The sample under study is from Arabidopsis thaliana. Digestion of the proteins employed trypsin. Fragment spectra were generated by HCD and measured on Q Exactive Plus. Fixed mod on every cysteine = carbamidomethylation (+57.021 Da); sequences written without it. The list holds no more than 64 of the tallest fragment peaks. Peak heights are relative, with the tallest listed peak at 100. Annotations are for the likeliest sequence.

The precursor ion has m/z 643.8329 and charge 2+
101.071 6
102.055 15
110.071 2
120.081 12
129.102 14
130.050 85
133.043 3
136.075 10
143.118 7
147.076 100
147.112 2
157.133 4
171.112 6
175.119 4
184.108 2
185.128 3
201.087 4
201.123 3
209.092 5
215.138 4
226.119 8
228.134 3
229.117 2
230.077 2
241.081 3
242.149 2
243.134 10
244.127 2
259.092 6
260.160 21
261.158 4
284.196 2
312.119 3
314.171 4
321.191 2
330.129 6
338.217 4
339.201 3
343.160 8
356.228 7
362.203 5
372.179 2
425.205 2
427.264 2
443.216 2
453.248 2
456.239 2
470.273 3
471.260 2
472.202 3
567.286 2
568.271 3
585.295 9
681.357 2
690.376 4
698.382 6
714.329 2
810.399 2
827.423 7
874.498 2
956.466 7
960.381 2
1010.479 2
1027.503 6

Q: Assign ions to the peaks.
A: 147.076 [y1+ +Q]; 260.160 [y2+ +L]; 356.228 [b3+ +NKL]; 470.273 [b4+ +N]; 585.295 [b5+ +D]; 698.382 [b6+ +L]; 827.423 [b7+ +E]; 956.466 [b8+ +E]; 1027.503 [b9+ +A]; 130.050 [y1-NH3+]; 242.149 [y2-H2O+]; 243.134 [y2-NH3+]; 314.171 [y3-NH3+]; 443.216 [y4-NH3+]; 226.119 [b2-NH3+]; 338.217 [b3-H2O+]; 339.201 [b3-NH3+]; 453.248 [b4-NH3+]; 567.286 [b5-H2O+]; 568.271 [b5-NH3+]; 681.357 [b6-NH3+]; 810.399 [b7-NH3+]; 1010.479 [b9-NH3+]; 157.133 [int(AL-CO)]; 185.128 [int(AL)]; 201.087 [int(EA)]; 201.123 [int(DL-CO)]; 228.134 [int(LN)]; 229.117 [int(DL)]; 230.077 [int(ND)]; 241.081 [int(EE-H2O)]; 259.092 [int(EE)]; 312.119 [int(EEA-H2O)]; 330.129 [int(EEA)]; 343.160 [int(LND)]; 472.202 [int(NDLE)]; 101.071 [imm Q]; 102.055 [imm E]

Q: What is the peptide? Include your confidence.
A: NKLNDLEEALQ 98%